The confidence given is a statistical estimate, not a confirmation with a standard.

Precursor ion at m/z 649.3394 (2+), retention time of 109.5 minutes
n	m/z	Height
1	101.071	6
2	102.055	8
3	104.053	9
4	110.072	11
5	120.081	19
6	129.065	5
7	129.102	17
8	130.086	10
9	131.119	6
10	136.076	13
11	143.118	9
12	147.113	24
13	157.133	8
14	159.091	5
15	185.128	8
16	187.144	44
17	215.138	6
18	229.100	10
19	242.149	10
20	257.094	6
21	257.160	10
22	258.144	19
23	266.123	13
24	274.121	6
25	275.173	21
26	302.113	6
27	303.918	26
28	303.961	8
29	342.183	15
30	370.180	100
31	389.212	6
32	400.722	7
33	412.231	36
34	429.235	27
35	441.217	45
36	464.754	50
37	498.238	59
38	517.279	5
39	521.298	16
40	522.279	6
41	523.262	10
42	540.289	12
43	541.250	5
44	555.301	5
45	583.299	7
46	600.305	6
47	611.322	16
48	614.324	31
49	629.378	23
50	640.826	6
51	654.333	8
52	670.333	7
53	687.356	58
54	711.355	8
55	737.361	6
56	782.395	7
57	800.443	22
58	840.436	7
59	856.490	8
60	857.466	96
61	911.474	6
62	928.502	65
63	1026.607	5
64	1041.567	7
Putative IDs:
#1 C(+39.99)LLAGLFQHQK, 75%
Precursor neutral mass: 1296.664 Da
Peak labels: {"147.113": "y(1)", "275.173": "y(2)", "412.231": "y(3)", "540.289": "y(4)", "687.356": "y(5)", "800.443": "y(6)", "400.722": "y(6)^2", "857.466": "y(7)", "429.235": "y(7)^2", "928.502": "y(8)", "464.754": "y(8)^2", "521.298": "y(9)^2", "257.094": "b(2)", "370.180": "b(3)", "441.217": "b(4)", "498.238": "b(5)", "611.322": "b(6)", "129.102": "y(1)-H2O", "130.086": "y(1)-NH3", "257.160": "y(2)-H2O", "258.144": "y(2)-NH3", "522.279": "y(4)-H2O", "523.262": "y(4)-NH3", "670.333": "y(5)-NH3", "840.436": "y(7)-NH3", "911.474": "y(8)-NH3", "229.100": "a(2)", "342.183": "a(3)", "640.826": "parent-NH3^2", "129.065": "int(AG)", "157.133": "int(LA-CO)", "185.128": "int(LA)", "242.149": "int(LAG)", "266.123": "int(QH)", "541.250": "int(FQHQ)", "101.071": "immonium Q", "110.072": "immonium H", "120.081": "immonium F"}

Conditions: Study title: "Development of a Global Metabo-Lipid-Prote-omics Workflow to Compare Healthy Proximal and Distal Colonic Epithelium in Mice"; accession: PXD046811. Sample species: Mus musculus. The sample: genotype: wild type; health: healthy. The protease used was trypsin. Instrument: Q Exactive HF-X (fragmentation by HCD).